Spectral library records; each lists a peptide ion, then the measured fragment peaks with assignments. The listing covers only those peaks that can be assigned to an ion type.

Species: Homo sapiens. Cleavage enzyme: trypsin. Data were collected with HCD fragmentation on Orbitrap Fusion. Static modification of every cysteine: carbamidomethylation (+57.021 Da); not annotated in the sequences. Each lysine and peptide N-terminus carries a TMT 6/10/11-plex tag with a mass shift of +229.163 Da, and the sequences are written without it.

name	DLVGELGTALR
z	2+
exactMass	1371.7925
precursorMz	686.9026
mz	Relative intensity (%)	assignment
158.09	14	y1-NH3
175.12	100	y1
230.17	99	tag ion
271.18	19	y2-NH3
288.20	10	y2
342.21	11	y3-NH3
345.20	87	b1
430.29	21	a2
458.28	54	b2
499.30	87	y5-H2O
517.31	12	y5
529.36	11	a3
557.35	63	b3
614.37	15	b4
630.39	55	y6
677.90	46	prec-H2O++
715.42	14	a5
743.41	99	b5
816.46	75	y8
856.50	31	b6
913.52	29	b7
915.53	52	y9
996.56	14	b8-H2O
1014.57	27	b8
1028.61	78	y10
1067.59	14	b9-H2O
1085.61	36	b9
//
Conf.: 99%

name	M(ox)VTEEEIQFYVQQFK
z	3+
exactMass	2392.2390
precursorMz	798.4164
mz	Relative intensity (%)	assignment
101.07	9	imm Q
102.05	6	imm E
120.08	21	imm F
136.08	17	imm Y
230.17	29	tag ion
242.15	8	int IQ
259.09	6	int EE
376.28	100	y1
476.27	6	b2
501.22	17	int EEEI
523.34	55	y2
577.32	8	b3
634.38	8	y3-NH3
651.41	36	y3
706.37	13	b4
762.44	16	y4-NH3
779.46	46	y4
835.41	26	b5
878.53	28	y5
900.45	18	y12-NH3++
964.45	97	b6
1013.53	11	b7-CH4SO
1041.59	21	y6
1077.53	35	b7
1141.59	14	b8-CH4SO
1188.65	7	y7
1205.59	33	b8
1288.66	7	b9-CH4SO
1352.66	6	b9
//
Conf.: 90%

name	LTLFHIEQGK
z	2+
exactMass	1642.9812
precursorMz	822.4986
mz	Relative intensity (%)	assignment
110.07	12	imm H
230.17	100	tag ion
315.26	31	a1
343.25	53	b1
376.28	20	y1
433.30	38	y2
444.30	54	b2
470.78	6	y6++
529.39	13	a3
539.38	10	b3-H2O
544.33	7	y3-NH3
557.39	68	b3
561.36	43	y3
651.38	8	y9++
672.39	8	y4-H2O
676.46	16	a4
690.40	88	y4
704.46	79	b4
803.48	67	y5
813.99	32	prec-NH3++
841.51	74	b5
940.54	78	y6
954.60	29	b6
1083.64	23	b7
1087.61	49	y7
1200.69	17	y8
1211.70	12	b8
1301.74	30	y9
//
Conf.: 99%